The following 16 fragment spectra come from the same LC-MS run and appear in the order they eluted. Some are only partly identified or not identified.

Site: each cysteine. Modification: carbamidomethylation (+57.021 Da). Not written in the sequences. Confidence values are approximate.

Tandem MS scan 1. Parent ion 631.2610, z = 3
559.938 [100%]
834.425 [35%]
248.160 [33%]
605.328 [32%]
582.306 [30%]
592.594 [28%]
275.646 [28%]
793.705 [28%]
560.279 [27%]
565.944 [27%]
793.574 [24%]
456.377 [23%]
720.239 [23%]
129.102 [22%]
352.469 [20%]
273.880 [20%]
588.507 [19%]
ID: GRASS(ph)HS(ph)SQTQGGGSVTK [10%]; else GRAS(ph)S(ph)HSSQTQGGGSVTK [10%]; else GRAS(ph)SHS(ph)SQTQGGGSVTK [10%]; else GRASS(ph)HSS(ph)QTQGGGSVTK [5%]
Too few site-determining ions to place the modification firmly.
Annotated peaks, assuming the first:
  129.102 y1-H2O
  248.160 y2
  605.328 y7
  834.425 y9

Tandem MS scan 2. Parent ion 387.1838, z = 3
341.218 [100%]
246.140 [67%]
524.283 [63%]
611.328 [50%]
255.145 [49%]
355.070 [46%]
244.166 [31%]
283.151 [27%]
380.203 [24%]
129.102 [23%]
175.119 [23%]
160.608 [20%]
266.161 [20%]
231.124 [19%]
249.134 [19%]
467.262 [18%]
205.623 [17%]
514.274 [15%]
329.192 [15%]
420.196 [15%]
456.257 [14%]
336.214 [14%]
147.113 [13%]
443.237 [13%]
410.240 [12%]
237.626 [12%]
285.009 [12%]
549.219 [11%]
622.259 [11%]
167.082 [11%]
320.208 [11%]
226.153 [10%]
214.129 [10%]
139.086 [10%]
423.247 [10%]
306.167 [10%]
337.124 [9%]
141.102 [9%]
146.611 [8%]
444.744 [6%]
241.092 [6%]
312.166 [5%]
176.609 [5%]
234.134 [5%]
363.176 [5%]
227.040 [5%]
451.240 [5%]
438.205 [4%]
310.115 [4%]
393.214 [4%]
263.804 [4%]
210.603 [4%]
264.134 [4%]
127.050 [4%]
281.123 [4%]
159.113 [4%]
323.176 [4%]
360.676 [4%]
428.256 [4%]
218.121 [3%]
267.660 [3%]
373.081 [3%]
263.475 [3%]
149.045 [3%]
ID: RGS(ph)PAPANPGR [99%]
Molecular formula: C44H75N18O17P; Monoisotopic mass: 1158.5295 Da; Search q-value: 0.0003
Annotated peaks:
  175.119 y1
  214.129 b2
  283.151 b3-H3PO4
  306.167 y6++
  312.166 y3-NH3
  329.192 y3
  380.203 b4-H3PO4
  443.237 y4
  451.240 b5-H3PO4
  514.274 y5
  549.219 b5
  611.328 y6

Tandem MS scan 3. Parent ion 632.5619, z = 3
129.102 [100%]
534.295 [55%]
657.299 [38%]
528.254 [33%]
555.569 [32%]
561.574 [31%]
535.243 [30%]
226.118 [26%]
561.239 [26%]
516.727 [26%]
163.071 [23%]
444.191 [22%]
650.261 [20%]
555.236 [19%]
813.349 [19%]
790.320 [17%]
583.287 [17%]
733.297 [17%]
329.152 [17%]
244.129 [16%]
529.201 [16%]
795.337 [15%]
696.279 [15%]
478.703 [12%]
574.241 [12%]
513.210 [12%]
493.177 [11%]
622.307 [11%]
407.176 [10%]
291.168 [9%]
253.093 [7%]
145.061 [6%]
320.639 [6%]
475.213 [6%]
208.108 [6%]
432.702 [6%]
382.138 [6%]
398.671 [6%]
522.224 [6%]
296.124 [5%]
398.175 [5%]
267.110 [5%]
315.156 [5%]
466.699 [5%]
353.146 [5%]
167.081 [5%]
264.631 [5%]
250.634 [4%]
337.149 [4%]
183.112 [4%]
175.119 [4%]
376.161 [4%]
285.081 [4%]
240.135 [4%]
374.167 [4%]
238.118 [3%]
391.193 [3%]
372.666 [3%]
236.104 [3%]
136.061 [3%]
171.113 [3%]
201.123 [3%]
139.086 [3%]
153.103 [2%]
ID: KFDHESS(ph)PGT(ph)DEDKSG [80%]; else KFDHES(ph)SPGT(ph)DEDKSG [15%]
Too few site-determining ions to place the modification firmly.
Annotated peaks, assuming the first:
  145.061 y2-H2O
  163.071 y2
  264.631 b4++
  291.168 y3
  320.639 b5-NH3++
  329.152 b5++
  372.666 b6++
  374.167 b3-NH3
  382.138 internal DHE
  391.193 b3
  407.176 b7-H3PO4++
  444.191 y9-H3PO4++
  493.177 y9++
  528.254 b4
  529.201 internal FDHE
  650.261 y6
  657.299 b5
  733.297 y7-H3PO4
  790.320 y8-H3PO4
  813.349 b7-H3PO4

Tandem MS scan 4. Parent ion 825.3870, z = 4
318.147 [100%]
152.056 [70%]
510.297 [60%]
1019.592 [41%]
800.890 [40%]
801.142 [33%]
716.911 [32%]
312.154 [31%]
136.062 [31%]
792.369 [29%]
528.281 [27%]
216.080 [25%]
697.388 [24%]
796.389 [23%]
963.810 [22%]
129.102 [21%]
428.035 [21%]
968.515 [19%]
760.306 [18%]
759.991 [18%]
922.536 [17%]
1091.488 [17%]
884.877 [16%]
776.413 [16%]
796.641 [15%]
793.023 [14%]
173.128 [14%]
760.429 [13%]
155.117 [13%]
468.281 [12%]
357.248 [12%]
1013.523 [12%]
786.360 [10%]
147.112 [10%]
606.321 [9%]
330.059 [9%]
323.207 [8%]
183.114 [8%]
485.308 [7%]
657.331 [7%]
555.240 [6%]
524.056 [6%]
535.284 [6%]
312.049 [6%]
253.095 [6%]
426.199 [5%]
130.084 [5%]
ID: S(ph)LENETLNKEEDCHSPTSKPPKPDQPLK [85%]
Molecular formula: C136H221N38O53PS; Monoisotopic mass: 3297.5225 Da; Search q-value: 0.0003
Annotated peaks:
  129.102 y1-H2O
  130.084 y1-NH3
  147.112 y1
  183.114 b2-H3PO4
  253.095 a2
  312.154 b3-H3PO4
  323.207 internal KPP
  357.248 y3
  426.199 b4-H3PO4
  468.281 y4-NH3
  485.308 y4
  510.297 y9++
  535.284 internal PPKPD
  555.240 b9++
  606.321 y16+++
  697.388 y6
  716.911 y13++
  760.429 y14++
  800.890 parent-H3PO4++++
  801.142 parent-H3PO4++++ isotope
  884.877 b15-H3PO4++
  922.536 y8
  963.810 y25+++
  1019.592 y9
  1091.488 b9-H2O

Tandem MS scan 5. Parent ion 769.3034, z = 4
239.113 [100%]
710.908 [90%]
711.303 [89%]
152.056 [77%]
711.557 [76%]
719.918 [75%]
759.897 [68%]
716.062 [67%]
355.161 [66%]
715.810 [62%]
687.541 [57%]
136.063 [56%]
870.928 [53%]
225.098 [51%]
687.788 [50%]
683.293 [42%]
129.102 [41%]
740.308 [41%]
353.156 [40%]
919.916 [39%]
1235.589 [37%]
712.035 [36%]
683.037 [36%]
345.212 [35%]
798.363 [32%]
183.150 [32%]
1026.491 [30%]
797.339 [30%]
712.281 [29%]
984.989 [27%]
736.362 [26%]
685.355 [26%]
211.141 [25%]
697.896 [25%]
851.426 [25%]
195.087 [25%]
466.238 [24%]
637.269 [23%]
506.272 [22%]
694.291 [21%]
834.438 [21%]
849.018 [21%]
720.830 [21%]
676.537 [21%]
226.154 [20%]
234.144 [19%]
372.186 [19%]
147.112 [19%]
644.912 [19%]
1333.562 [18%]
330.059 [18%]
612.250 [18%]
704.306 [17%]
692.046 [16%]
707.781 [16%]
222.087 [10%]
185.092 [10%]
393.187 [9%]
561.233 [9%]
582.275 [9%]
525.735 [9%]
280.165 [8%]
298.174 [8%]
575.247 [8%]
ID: LPSHSFEIDHEDADKDEDTTS(ph)HSS(ph)SK [15%]; else LPSHSFEIDHEDADKDEDTTSHS(ph)S(ph)SK [10%]; else LPSHSFEIDHEDADKDEDTTS(ph)HS(ph)SSK [10%]; else LPSHSFEIDHEDADKDEDTT(ph)SHSS(ph)SK [10%]
Too few site-determining ions to place the modification firmly.
Annotated peaks, assuming the first:
  129.102 y1-H2O
  147.112 y1
  183.150 a2
  211.141 b2
  234.144 y2
  280.165 b3-H2O
  298.174 b3
  582.275 b10++
  694.291 b18+++
  704.306 b12++
  797.339 b14++
  798.363 b7
  1026.491 b9

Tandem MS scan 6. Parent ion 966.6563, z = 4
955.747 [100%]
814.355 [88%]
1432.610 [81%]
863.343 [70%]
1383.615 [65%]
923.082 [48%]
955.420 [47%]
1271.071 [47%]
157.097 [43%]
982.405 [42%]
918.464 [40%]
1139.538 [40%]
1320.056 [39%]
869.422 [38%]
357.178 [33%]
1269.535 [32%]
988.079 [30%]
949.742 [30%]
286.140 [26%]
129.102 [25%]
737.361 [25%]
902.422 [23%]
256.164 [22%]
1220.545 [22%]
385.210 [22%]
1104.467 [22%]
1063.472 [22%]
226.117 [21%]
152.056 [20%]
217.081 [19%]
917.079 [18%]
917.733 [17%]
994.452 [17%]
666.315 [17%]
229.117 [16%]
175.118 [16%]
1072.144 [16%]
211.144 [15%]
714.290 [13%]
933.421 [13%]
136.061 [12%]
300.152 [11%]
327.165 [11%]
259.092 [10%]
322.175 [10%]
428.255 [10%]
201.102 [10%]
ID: VGVEASEETPQTSSSS(ph)ARPGTPSDHQS(ph)QEASQFER [20%]; else VGVEASEETPQTSS(ph)SSARPGTPSDHQS(ph)QEASQFER [20%]; else VGVEASEETPQTS(ph)SSSARPGTPSDHQS(ph)QEASQFER [20%]; else VGVEASEETPQTSSS(ph)SARPGTPSDHQS(ph)QEASQFER [15%]
Too few site-determining ions to place the modification firmly.
Annotated peaks, assuming the first:
  129.102 a2
  157.097 b2
  175.118 y1
  217.081 internal SE
  226.117 y3++
  229.117 internal VE
  256.164 b3
  259.092 internal EE
  286.140 internal GVE
  300.152 internal VEA
  327.165 internal TPQ
  357.178 internal GVEA
  385.210 b4
  666.315 y5
  737.361 y6
  814.355 y14-H3PO4++
  863.343 y14++
  902.422 b9
  982.405 b19-NH3++
  988.079 y26+++
  994.452 y8
  1063.472 y9-H3PO4
  1104.467 y19++
  1269.535 y23-H3PO4++
  1320.056 y24-H3PO4++
  1432.610 y26-H3PO4++

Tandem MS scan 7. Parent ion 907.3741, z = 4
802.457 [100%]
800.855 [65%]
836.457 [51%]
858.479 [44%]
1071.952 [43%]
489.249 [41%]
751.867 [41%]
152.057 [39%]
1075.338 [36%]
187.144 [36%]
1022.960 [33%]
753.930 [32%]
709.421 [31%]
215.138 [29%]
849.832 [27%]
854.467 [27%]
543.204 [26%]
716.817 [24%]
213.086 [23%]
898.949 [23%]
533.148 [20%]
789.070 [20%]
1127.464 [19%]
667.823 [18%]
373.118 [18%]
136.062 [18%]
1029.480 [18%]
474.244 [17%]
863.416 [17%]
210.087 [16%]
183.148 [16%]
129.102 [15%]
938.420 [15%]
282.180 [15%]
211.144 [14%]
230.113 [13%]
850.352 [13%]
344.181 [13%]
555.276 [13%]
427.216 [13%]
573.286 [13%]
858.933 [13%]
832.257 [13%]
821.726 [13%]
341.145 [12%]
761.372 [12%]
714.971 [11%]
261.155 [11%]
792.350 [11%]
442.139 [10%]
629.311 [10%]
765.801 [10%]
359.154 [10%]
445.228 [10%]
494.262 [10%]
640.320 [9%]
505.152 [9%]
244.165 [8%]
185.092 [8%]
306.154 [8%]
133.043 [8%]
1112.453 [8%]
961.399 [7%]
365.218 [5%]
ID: TLETQPLAPDCCPSDQDPAPAHPS(ph)PHAS(ph)PMNK [90%]
Molecular formula: C145H226N42O57P2S3; Monoisotopic mass: 3625.4714 Da; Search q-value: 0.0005
Annotated peaks:
  129.102 y1-H2O
  133.043 C(cam) immonium
  187.144 a2
  215.138 b2
  261.155 y2
  282.180 internal PLA
  306.154 internal PAH
  341.145 internal QDP
  344.181 b3
  359.154 internal ETQ
  373.118 internal PDC
  427.216 b4-H2O
  445.228 b4
  474.244 internal PAPAH
  489.249 y4
  494.262 internal PLAPD
  505.152 internal CCPS
  533.148 internal PDCC
  543.204 internal PSDQD
  555.276 b5-H2O
  573.286 b5
  629.311 y6-H3PO4
  716.817 y13-H3PO4++
  765.801 y13++
  800.855 y15-H3PO4++
  836.457 b8-H2O
  854.467 b8
  863.416 y8-H3PO4
  961.399 y8
  1071.952 y20-H3PO4++
  1127.464 y10-H3PO4

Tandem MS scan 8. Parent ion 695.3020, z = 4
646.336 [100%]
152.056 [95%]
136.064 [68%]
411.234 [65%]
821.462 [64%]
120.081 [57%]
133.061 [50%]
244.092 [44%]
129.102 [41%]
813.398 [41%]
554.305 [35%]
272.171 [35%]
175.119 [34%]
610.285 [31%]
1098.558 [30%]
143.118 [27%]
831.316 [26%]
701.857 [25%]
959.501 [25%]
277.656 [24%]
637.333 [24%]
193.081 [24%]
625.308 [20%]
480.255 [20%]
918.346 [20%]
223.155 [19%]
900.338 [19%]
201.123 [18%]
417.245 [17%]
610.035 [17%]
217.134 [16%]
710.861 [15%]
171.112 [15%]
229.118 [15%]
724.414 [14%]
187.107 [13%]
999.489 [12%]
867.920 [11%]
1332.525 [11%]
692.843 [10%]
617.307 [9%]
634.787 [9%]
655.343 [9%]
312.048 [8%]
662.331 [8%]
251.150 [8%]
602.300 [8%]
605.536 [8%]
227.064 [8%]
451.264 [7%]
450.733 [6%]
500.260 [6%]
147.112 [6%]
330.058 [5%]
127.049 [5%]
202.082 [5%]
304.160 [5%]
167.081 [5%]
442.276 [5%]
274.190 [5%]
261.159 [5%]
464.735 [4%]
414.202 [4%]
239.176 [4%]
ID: DQPPFGDSDDSVEADKSS(ph)PGIHLER [70%]; else DQPPFGDSDDSVEADKS(ph)SPGIHLER [20%]
Too few site-determining ions to place the modification firmly.
Annotated peaks, assuming the first:
  120.081 F immonium
  175.119 y1
  227.064 b2-NH3
  244.092 b2
  277.656 y4++
  304.160 y2
  411.234 y7++
  417.245 y3
  554.305 y4
  602.300 y10++
  646.336 y12-H3PO4++
  710.861 y13-H3PO4++
  724.414 y6
  821.462 y7

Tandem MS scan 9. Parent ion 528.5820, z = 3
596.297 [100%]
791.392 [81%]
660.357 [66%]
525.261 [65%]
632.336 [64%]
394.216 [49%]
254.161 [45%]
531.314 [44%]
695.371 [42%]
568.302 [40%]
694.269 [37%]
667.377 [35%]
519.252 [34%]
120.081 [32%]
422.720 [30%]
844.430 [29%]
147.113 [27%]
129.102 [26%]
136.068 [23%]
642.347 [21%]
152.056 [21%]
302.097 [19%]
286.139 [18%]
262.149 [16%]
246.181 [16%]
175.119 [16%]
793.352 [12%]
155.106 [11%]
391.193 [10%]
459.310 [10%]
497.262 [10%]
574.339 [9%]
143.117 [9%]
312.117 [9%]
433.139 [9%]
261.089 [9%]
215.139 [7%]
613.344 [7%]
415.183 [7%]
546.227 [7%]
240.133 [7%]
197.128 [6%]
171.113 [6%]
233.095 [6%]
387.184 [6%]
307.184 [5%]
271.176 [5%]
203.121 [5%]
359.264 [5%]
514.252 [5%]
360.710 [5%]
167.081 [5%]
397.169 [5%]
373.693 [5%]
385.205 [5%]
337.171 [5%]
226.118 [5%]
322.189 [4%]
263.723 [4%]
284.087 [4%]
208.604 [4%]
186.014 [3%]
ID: RPAS(ph)MAVMEGDLVK [99%]
Molecular formula: C63H111N18O23PS2; Monoisotopic mass: 1582.7249 Da; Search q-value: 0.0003
Annotated peaks:
  129.102 y1-H2O
  143.117 internal AV-CO
  147.113 y1
  171.113 internal AV
  233.095 internal ME-CO
  246.181 y2
  254.161 b2
  261.089 internal ME
  284.087 internal EGD-H2O
  286.139 internal GDL
  302.097 internal EGD
  307.184 b3-H2O
  312.117 b5++
  359.264 y3
  385.205 internal GDLV
  394.216 b4-H3PO4
  397.169 b7++
  415.183 internal EGDL
  433.139 internal MEGD
  525.261 b5-H3PO4
  531.314 y5
  596.297 b6-H3PO4
  642.347 y6-H2O
  660.357 y6
  694.269 b6
  695.371 b7-H3PO4
  791.392 y7
  793.352 b7

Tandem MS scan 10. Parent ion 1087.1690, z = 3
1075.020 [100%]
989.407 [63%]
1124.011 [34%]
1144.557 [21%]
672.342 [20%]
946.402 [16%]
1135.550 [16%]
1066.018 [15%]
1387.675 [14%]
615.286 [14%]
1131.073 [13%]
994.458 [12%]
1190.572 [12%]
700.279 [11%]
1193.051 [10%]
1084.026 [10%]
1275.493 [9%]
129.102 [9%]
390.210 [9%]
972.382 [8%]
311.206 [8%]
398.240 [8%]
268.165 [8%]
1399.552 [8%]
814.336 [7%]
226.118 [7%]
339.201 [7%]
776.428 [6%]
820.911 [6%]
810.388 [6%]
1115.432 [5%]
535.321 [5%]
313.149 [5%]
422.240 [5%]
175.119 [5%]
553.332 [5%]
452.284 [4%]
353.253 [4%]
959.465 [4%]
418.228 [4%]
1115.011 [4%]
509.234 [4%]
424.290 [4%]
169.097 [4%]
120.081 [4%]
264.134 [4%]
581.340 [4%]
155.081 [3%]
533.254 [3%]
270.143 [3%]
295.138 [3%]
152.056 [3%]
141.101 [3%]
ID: APGLITPGS(ph)PPPAQQNQYVHISSS(ph)PQNTGR [50%]; else APGLITPGS(ph)PPPAQQNQYVHISS(ph)SPQNTGR [15%]; else APGLITPGS(ph)PPPAQQNQYVHIS(ph)SSPQNTGR [10%]; else APGLIT(ph)PGSPPPAQQNQYVHISSS(ph)PQNTGR [5%]
Too few site-determining ions to place the modification firmly.
Annotated peaks, assuming the first:
  141.101 a2
  169.097 b2
  175.119 y1
  226.118 b3
  311.206 a4
  339.201 b4
  424.290 a5
  452.284 b5
  535.321 b6-H2O
  553.332 b6
  672.342 y6
  776.428 b9-H3PO4
  1144.557 y21-H3PO4++

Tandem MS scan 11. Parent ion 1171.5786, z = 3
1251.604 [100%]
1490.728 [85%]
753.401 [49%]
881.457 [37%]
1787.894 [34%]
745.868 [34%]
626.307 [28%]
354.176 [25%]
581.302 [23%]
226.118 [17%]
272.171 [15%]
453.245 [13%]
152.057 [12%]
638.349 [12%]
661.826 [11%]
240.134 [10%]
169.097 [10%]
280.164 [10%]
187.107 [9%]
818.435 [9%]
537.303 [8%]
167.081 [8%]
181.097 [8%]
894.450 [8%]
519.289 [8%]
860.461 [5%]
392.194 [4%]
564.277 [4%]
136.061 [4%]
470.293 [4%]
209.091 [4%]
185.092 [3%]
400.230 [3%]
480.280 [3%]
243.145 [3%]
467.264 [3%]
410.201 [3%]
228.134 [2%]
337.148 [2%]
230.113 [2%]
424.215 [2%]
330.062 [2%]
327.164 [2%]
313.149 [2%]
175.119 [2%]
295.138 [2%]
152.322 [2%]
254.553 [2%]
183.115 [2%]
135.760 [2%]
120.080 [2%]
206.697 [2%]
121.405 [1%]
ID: QTPT(ph)PPTTQLPQQVQPSLPAAPSADQPQQQPR [70%]; else QTPTPPTT(ph)QLPQQVQPSLPAAPSADQPQQQPR [10%]; else QTPTPPT(ph)TQLPQQVQPSLPAAPSADQPQQQPR [5%]
Too few site-determining ions to place the modification firmly.
Annotated peaks, assuming the first:
  167.081 internal PS-H2O
  169.097 internal PA
  175.119 y1
  185.092 internal PS
  226.118 internal PQ
  228.134 internal QV
  230.113 b2
  240.134 internal PAA
  272.171 y2
  295.138 internal QPS-H2O
  313.149 internal QPS
  327.164 b3
  354.176 internal PQQ
  400.230 y3
  410.201 b4-H3PO4
  424.215 internal PAAPS
  453.245 internal PQQV
  537.303 internal PSLPAA
  581.302 internal PQQVQ
  626.307 y11++
  638.349 internal PPTTQL
  661.826 y12++
  745.868 y14++
  753.401 y6
  881.457 y7
  894.450 y17++
  1251.604 y11
  1490.728 y14
  1787.894 y17

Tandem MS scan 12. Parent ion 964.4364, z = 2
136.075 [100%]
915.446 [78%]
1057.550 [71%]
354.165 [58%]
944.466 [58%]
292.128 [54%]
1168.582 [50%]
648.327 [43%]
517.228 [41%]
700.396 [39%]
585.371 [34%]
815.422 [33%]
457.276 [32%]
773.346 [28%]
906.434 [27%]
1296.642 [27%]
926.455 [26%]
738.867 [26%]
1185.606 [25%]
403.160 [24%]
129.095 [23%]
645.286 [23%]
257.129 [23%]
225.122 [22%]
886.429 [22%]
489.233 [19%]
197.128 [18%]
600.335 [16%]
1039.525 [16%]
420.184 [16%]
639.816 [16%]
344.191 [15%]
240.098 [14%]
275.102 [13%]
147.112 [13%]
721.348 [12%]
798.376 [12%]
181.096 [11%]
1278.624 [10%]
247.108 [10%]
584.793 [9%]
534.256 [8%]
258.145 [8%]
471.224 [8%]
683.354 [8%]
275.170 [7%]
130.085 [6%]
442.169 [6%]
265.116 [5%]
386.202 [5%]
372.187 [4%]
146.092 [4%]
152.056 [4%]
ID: (pyro)-QLEYQQLEDDKLS(ph)QK [99%]
Molecular formula: C80H127N20O33P; Monoisotopic mass: 1926.8612 Da; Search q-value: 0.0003
Annotated peaks:
  130.085 y1-NH3
  136.075 Y immonium
  147.112 y1
  197.128 a2
  225.122 b2
  258.145 y2-NH3
  275.170 y2
  292.128 internal YQ
  344.191 y3-H3PO4
  354.165 b3
  420.184 internal YQQ
  442.169 y3
  457.276 y4-H3PO4
  489.233 a4
  517.228 b4
  534.256 internal LEYQ
  585.371 y5-H3PO4
  645.286 b5
  700.396 y6-H3PO4
  738.867 y12-H3PO4++
  773.346 b6
  798.376 y6
  815.422 y7-H3PO4
  886.429 b7
  915.446 parent-H3PO4++
  944.466 y8-H3PO4
  1057.550 y9-H3PO4
  1185.606 y10-H3PO4

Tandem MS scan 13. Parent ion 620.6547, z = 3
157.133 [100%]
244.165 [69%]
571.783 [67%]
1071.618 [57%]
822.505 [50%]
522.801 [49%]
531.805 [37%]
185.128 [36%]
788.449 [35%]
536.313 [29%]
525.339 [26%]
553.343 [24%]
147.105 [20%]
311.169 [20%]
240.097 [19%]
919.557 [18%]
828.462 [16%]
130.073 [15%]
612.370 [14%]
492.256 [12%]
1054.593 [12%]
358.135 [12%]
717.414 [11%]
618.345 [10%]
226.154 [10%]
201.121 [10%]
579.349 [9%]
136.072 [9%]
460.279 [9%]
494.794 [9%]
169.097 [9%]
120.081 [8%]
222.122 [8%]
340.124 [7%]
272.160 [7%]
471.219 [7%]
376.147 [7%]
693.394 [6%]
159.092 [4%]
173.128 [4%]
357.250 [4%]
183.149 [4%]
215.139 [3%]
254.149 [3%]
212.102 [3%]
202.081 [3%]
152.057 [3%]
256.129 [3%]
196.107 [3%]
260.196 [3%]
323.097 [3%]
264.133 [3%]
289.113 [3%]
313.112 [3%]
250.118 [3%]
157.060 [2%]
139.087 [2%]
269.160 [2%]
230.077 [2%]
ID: ALSSGGSITS(ph)PPLSPALPK [90%]; else ALSSGGSIT(ph)SPPLSPALPK [5%]
Too few site-determining ions to place the modification firmly.
Molecular formula: C79H135N20O29P; Monoisotopic mass: 1858.9441 Da
Annotated peaks, assuming the first:
  157.133 a2
  185.128 b2
  202.081 internal SGG
  226.154 y2-H2O
  244.165 y2
  254.149 b3-H2O
  256.129 internal SPA
  272.160 b3
  289.113 internal SSGG
  357.250 y3
  460.279 y9++
  494.794 y10-H3PO4++
  525.339 y5
  579.349 internal PLSPAL
  612.370 y6
  822.505 y8
  919.557 y9

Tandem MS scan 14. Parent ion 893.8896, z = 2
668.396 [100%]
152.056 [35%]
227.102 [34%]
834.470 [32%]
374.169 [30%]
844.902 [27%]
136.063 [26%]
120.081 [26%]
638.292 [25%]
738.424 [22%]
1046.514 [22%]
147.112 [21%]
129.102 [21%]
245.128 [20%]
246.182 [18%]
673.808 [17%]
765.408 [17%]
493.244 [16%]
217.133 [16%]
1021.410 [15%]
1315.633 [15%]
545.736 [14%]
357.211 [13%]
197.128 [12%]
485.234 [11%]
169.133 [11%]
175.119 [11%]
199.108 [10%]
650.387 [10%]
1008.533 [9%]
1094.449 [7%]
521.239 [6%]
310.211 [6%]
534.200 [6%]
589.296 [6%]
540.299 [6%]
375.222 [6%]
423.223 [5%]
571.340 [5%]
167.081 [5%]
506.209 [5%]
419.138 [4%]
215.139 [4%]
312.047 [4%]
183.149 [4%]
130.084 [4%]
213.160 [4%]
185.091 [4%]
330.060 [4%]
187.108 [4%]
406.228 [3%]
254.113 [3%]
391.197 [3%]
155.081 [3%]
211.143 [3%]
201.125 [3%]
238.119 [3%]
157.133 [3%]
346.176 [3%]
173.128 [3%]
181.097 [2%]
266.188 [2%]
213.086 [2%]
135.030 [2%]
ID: FPEFCSSPS(ph)PPVEVK [70%]; else FPEFCSS(ph)PSPPVEVK [20%]; else FPEFCS(ph)SPSPPVEVK [5%]
Too few site-determining ions to place the modification firmly.
Annotated peaks, assuming the first:
  120.081 F immonium
  129.102 y1-H2O
  130.084 y1-NH3
  147.112 y1
  167.081 internal SP-H2O
  169.133 internal PV-CO
  185.091 internal SP
  197.128 internal PV
  199.108 internal PE-CO
  217.133 a2
  227.102 internal PE
  245.128 b2
  246.182 y2
  346.176 a3
  357.211 y3-H2O
  374.169 b3
  375.222 y3
  423.223 internal PPVE
  493.244 a4
  521.239 b4
  534.200 internal PEFC
  571.340 y5
  650.387 y6-H2O
  668.396 y6
  834.470 y8-H3PO4
  844.902 parent-H3PO4++
  1008.533 y10-H3PO4
  1021.410 b9-H3PO4
  1315.633 y12-H3PO4

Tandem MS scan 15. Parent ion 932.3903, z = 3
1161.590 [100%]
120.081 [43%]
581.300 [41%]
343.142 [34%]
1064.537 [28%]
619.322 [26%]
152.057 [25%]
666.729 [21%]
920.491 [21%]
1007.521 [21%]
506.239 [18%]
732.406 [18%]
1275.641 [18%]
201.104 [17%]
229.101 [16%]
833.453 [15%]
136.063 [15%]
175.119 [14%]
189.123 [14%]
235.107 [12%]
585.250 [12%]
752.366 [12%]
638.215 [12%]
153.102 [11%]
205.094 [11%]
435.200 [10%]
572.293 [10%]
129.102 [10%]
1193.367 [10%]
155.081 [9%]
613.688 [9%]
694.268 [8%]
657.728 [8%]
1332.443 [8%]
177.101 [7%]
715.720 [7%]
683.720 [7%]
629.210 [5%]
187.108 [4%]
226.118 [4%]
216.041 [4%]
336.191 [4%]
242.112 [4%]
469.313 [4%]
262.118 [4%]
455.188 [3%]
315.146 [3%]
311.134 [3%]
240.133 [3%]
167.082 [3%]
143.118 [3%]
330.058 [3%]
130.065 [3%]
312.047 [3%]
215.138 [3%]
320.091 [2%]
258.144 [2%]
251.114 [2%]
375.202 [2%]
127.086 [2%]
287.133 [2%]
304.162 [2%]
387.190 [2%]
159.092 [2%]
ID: SDSTNS(ph)EDNYVPMNPGSSTLLAMER [25%]; else SDS(ph)TNSEDNYVPMNPGSSTLLAMER [25%]; else S(ph)DSTNSEDNYVPMNPGSSTLLAMER [20%]; else SDST(ph)NSEDNYVPMNPGSSTLLAMER [15%]
Too few site-determining ions to place the modification firmly.
Annotated peaks, assuming the first:
  127.086 internal PG-CO
  155.081 internal PG
  175.119 y1
  201.104 internal PM-CO
  215.138 internal TL
  229.101 internal PM
  242.112 internal PGS
  287.133 y2-NH3
  304.162 y2
  343.142 internal PMN
  435.200 y3
  506.239 y4
  572.293 y11-H2O++
  581.300 y11++
  619.322 y5
  732.406 y6
  752.366 y14++
  833.453 y7
  920.491 y8
  1007.521 y9
  1064.537 y10
  1161.590 y11
  1193.367 b10
  1275.641 y12

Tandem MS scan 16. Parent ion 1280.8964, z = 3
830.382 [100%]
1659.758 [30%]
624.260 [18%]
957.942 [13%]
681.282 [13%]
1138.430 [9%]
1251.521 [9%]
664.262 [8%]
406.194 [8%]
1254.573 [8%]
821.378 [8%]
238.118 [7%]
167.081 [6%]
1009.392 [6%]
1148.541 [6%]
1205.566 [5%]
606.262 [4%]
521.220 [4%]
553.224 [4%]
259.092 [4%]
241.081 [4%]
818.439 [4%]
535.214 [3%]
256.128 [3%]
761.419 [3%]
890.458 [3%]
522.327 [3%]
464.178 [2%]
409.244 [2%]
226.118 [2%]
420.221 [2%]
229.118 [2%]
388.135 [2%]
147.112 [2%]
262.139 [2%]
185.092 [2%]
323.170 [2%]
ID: EGES(ph)PAAGPPPQELVEEEPSAPPTLLEEETEDGSDK [90%]
Molecular formula: C159H247N38O70P; Monoisotopic mass: 3839.6674 Da; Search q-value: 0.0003
Annotated peaks:
  147.112 y1
  167.081 internal PS-H2O
  185.092 internal PS
  226.118 internal PQ
  229.118 internal VE
  238.118 internal PSA-H2O
  241.081 internal EE-H2O
  256.128 internal PSA
  259.092 internal EE
  262.139 y2
  323.170 internal PPQ
  388.135 internal EEE
  406.194 y4
  409.244 internal PPTL
  420.221 internal PPPQ
  521.220 y5
  522.327 internal PPTLL
  553.224 b6-H3PO4
  624.260 b7-H3PO4
  681.282 b8-H3PO4
  821.378 y15-H2O++
  830.382 y15++
  957.942 y18++
  1009.392 y9
  1138.430 y10
  1251.521 y11
  1659.758 y15

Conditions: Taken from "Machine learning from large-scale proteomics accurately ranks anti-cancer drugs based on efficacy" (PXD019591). The origin of the sample is Homo sapiens. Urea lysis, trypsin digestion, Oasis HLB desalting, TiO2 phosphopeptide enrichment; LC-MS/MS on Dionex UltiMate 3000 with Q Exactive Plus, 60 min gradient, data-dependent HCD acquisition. Experimental condition: material: cancer cell line. The proteins underwent trypsin digestion. Which instrument? Q Exactive Plus.